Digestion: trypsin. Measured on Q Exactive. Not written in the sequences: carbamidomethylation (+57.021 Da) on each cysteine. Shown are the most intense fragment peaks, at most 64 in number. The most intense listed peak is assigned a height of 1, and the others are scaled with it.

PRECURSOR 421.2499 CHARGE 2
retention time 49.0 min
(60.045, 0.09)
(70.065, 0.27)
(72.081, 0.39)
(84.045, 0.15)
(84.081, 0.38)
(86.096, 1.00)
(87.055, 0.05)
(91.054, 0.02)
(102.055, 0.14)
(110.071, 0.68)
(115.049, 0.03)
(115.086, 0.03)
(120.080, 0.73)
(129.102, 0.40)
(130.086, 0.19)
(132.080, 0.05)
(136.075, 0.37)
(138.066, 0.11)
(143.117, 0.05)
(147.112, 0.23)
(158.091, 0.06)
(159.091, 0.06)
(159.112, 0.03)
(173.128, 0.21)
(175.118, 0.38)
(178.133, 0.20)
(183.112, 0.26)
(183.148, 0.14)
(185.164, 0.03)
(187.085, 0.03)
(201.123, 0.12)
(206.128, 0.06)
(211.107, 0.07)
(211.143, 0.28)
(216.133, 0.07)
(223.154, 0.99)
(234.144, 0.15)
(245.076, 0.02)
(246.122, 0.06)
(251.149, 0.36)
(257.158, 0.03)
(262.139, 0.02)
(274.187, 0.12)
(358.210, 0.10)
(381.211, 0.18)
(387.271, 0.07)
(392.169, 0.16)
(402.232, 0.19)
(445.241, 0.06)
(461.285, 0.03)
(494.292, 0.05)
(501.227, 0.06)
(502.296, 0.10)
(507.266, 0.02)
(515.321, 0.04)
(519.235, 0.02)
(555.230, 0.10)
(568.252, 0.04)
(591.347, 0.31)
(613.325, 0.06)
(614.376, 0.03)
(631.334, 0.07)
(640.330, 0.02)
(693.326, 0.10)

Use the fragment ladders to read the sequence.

Given a precursor m/z of 421.2499 and a charge of 2+, the neutral mass equals 840.485 Da.

y ions, from the C-terminus, starting at water plus a proton (19.018):
y1 147.112: +128.094 = K
y2 234.144: +87.032 = S
y3 381.211: +147.067 = F
y4 494.292: +113.081 = L/I
y5 591.347: +97.055 = P
Gap from the last y ion to MH+: 250.15 = a gap consistent with H + L/I

b ladder, read from the N-terminal end, beginning with a proton (1.007):
b2 251.149: +250.142 = a gap consistent with H + L/I
b4 461.285: +210.136 = a gap consistent with L/I + P
Gap from the last b ion to MH+ - H2O: 362.20 = a gap, not read here

These singly charged ions give only part of the sequence: [250.142]PLFSK. I and L are not distinguished.

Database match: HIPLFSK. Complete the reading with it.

250.142 = HI (calculated 250.143)
Peptide mass: 840.486 Da (calculated).

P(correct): 0.99
Assigned peaks:
m/z 86.096: L/I immonium
m/z 223.154: a2+
m/z 120.080: F immonium
m/z 110.071: H immonium
m/z 129.102: y1-H2O+
m/z 84.081: K-NH3 immonium
m/z 251.149: b2+
m/z 591.347: y5+
m/z 211.143: int. IP
m/z 70.065: P immonium
m/z 147.112: y1+
m/z 130.086: y1-NH3+
m/z 381.211: y3+
m/z 234.144: y2+
m/z 183.148: int. IP-CO
m/z 358.210: int. PLF
m/z 60.045: S immonium
m/z 216.133: y2-H2O+
m/z 445.241: int. PLFS
m/z 494.292: y4+
m/z 461.285: b4+